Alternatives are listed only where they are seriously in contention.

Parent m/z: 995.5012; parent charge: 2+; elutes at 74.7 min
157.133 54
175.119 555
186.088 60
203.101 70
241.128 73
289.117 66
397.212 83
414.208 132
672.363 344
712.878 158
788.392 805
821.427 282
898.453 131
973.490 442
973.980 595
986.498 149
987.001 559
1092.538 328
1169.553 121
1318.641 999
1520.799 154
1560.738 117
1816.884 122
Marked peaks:
157.133	a2
175.119	y1
186.088	internal AN
397.212	b4-H2O
414.208	y4-NH3
672.363	b6
788.392	y15²⁺
821.427	y8
898.453	b8
986.498	precursor-H2O²⁺
987.001	precursor-NH3²⁺
1092.538	y11
1169.553	b11
1318.641	y13
Ranking:
  ALTETRPEAAETFAANAAR, 90%
Modified residues: none
Molecular formula: C84H136N26O30
Mass error: -1.9 ppm
Matched intensity: 72%
Bonds covered: 5 of 18
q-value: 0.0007
Protein: Manganese ABC transporter, periplasmic protein (sitA, Q5LN46)
Protein positions: 145-163
Taxon: Ruegeria pomeroyi
Order not fixed by the main ion series: A1-E4, T5-R6, P7-E8, A9-E11, T12-A18

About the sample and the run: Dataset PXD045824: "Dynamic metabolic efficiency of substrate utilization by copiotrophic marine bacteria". The study's record names Alteromonas macleodii and Ruegeria pomeroyi DSS-3. Conditions of this sample: strain: DSS-3; material: cells; medium: acetate. Digest: trypsin. Spectrometer: Orbitrap Fusion.